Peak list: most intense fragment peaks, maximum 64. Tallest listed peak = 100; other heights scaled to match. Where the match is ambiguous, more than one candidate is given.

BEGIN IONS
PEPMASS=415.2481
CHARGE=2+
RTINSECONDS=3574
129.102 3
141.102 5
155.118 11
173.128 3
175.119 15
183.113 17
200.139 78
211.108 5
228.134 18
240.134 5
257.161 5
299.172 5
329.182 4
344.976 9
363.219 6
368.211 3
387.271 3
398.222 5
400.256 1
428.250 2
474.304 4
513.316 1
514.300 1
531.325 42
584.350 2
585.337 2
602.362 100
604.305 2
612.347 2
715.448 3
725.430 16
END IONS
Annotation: 175.119 is y(1), 387.271 is y(3), 474.304 is y(4), 531.325 is y(5), 602.362 is y(6), 715.448 is y(7), 228.134 is b(2), 299.172 is b(3), 257.161 is y(2)-NH3, 513.316 is y(5)-H2O, 514.300 is y(5)-NH3, 584.350 is y(6)-H2O, 585.337 is y(6)-NH3, 211.108 is b(2)-NH3, 200.139 is a(2), 329.182 is internal LAGS
Ranking: {"NLAGSLVR": "99%"}
Formula: C35H64N12O11 | Intensity explained: 76% | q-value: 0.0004 | Measured neutral mass: 828.482 Da

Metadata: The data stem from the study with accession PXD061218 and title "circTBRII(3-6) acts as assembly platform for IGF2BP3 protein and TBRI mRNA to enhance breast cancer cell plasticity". This sample is of Homo sapiens origin. Conditions of this sample: strain: MDA-MB-231; material: cell lysate; extract: RNA pull-down with biotinylated antisense probe, on-bead tryptic digest. Peptides were produced with trypsin as the protease. These are HCD spectra acquired on Orbitrap Exploris 480.